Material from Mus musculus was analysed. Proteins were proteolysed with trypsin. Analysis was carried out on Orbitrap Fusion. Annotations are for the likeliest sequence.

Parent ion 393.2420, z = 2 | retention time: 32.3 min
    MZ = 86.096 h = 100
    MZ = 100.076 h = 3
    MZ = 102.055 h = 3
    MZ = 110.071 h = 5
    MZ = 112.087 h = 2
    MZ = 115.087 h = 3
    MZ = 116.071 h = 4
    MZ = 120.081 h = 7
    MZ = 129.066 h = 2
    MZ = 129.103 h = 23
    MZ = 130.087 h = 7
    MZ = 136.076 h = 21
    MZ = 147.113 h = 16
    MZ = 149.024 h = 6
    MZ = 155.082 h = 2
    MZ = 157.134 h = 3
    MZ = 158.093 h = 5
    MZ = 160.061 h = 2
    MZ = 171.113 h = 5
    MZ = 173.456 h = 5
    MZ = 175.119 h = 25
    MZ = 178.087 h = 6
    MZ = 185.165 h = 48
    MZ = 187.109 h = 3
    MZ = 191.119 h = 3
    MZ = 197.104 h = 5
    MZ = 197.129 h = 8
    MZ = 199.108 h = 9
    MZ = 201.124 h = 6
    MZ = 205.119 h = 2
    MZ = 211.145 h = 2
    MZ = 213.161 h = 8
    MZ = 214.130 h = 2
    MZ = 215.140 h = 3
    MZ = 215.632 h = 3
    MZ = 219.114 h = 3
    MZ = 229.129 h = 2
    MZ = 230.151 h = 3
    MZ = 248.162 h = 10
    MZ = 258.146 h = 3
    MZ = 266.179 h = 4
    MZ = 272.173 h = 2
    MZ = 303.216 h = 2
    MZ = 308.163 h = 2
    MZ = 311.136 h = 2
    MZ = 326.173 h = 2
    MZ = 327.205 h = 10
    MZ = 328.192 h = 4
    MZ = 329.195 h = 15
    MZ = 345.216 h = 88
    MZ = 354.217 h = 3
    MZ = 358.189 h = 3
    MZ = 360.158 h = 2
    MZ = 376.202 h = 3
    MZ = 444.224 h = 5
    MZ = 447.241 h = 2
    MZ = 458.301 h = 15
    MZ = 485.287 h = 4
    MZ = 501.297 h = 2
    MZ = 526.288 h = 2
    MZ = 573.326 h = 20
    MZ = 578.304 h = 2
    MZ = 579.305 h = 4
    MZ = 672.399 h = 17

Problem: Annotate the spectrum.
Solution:
147.113  y1 +K
248.162  y2 +T
345.216  y3 +P
458.301  y4 +I
573.326  y5 +D
672.399  y6 +V
213.161  b2 +IV
328.192  b3 +D
129.103  y1-H2O
130.087  y1-NH3
230.151  y2-H2O
327.205  y3-H2O
185.165  a2
171.113  PT-CO internal
199.108  PT internal
211.145  IP internal
326.173  DIP internal
86.096  imm L/I

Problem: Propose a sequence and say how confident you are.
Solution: IVDIPTK (99%)

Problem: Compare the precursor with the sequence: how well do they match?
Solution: The error is 0.0 ppm relative to the theoretical m/z of 393.2420.

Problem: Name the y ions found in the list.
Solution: y1, y2, y3, y4, y5 and y6.